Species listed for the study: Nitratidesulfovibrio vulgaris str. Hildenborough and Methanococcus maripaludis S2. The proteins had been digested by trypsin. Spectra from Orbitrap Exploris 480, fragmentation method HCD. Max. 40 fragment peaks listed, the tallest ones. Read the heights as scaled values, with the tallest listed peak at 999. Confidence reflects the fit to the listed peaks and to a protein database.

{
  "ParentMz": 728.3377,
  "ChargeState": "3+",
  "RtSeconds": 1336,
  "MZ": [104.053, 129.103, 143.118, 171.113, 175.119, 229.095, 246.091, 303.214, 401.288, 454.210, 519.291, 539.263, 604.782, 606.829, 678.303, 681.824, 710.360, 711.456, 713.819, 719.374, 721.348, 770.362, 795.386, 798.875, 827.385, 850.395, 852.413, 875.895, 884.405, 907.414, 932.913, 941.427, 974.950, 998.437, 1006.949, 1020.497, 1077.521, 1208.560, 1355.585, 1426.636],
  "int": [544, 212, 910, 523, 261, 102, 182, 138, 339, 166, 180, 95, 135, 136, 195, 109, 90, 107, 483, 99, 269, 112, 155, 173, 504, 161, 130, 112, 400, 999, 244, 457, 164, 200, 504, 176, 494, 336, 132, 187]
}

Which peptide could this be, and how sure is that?
AVMNNGGIAM(ox)MGIGESDSEKR
P(correct): 98%

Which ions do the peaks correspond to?
immonium M	104.05
a2	143.12
b2	171.11
y1	175.12
int(NN)	229.10
int(MN)	246.09
y2	303.21
y8^2	454.21
y4	519.29
y10^2	539.26
y11^2	604.78
y12^2	678.30
y13-64^2	681.82
y13^2	713.82
y6	721.35
y14^2	770.36
y16-64^2	795.39
y15^2	798.88
y16^2	827.39
y7	850.40
y17-17^2	875.90
y17^2	884.41
y8	907.41
y18-17^2	932.91
y18^2	941.43
y19-64^2	974.95
y19-17^2	998.44
y19^2	1006.95
y9	1020.50
y10	1077.52
y11	1208.56
y12	1355.59
y13	1426.64

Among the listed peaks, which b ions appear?
b2.

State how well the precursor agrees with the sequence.
Calculation gives m/z 728.3345, hence an error of +4.4 ppm.

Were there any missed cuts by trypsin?
1 altogether: after K20.

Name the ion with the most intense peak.
m/z 907.414, ion y8, the last 8 residues (GESDSEKR), charge 1+.